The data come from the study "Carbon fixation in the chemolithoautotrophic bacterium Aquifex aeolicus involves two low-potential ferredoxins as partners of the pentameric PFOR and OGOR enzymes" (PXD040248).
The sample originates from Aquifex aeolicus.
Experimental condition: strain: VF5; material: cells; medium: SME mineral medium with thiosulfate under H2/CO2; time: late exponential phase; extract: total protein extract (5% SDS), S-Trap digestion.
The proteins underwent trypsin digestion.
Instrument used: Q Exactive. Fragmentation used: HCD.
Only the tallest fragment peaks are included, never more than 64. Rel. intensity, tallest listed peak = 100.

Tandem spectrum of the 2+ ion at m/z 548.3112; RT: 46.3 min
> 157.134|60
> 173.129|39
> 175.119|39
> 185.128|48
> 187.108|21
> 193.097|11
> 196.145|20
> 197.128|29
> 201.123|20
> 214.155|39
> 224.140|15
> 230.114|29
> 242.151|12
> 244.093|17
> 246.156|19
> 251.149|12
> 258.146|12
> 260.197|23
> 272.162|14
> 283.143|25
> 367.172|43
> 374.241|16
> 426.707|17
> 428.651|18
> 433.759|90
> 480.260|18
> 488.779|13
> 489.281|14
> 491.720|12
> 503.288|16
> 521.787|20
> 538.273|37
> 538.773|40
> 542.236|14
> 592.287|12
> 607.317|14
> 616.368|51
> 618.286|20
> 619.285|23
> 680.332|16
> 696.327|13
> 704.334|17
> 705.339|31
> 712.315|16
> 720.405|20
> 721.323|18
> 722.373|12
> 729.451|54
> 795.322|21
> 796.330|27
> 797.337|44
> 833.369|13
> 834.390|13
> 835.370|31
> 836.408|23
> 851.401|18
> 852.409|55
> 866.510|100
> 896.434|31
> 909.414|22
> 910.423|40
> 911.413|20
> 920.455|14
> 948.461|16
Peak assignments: 260.20: y2, 374.24: y3, 503.29: y4, 616.37: y5, 729.45: y6, 866.51: y7, 433.76: y7^2, 230.11: b2, 367.17: b3, 480.26: b4, 488.78: y8-18^2, 489.28: y8-18^2 isotope
Interpretation: TQHLLENIK (0.99)
Elemental formula: C48H82N14O15
Monoisotopic mass: 1094.6084 Da
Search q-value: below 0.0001
Source protein: NADP-dependent oxidoreductase domain-containing protein (aq_323, O66660)
Measured neutral mass: 1094.608 Da
Order not fixed by the main ion series: T1-Q2, I8-K9